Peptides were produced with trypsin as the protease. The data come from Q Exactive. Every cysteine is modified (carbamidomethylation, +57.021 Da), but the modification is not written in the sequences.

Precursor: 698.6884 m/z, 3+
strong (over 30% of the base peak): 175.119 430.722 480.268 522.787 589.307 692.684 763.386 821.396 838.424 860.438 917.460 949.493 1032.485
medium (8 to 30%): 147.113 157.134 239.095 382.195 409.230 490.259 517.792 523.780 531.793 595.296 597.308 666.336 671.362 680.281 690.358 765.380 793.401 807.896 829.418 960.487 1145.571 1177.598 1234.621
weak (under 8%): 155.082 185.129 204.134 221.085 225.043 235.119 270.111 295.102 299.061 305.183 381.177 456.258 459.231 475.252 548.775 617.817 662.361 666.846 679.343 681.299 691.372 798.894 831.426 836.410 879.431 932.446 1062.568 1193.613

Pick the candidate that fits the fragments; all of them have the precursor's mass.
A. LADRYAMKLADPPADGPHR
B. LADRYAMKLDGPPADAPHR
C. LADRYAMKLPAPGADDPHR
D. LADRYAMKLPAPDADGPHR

The answer is B. b and y ions matched: 13 for A, 27 for B, 13 for C and 13 for D.

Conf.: near certain
Peak identities: 155.08 = GP internal | 157.13 = a2+ | 175.12 = y1+ | 185.13 = b2+ | 235.12 = PH internal | 381.18 = PPAD internal | 382.20 = y7++ | 409.23 = y3+ | 430.72 = y8++ | 456.26 = b4+ | 459.23 = y9++ | 475.25 = b8++ | 480.27 = y4+ | 522.79 = b9-H2O++ | 531.79 = b9++ | 589.31 = b10++ | 595.30 = y5+ | 617.82 = b11++ | 662.36 = a6+ | 666.34 = y6+ | 690.36 = b6+ | 692.68 = precursor-H2O+++ | 763.39 = y7+ | 793.40 = a7+ | 798.89 = b15-H2O++ | 807.90 = b15++ | 821.40 = b7+ | 860.44 = y8+ | 917.46 = y9+ | 949.49 = b8+ | 960.49 = b18++ | 1032.49 = y10+ | 1062.57 = b9+ | 1145.57 = y11+ | 1177.60 = b10+ | 1234.62 = b11+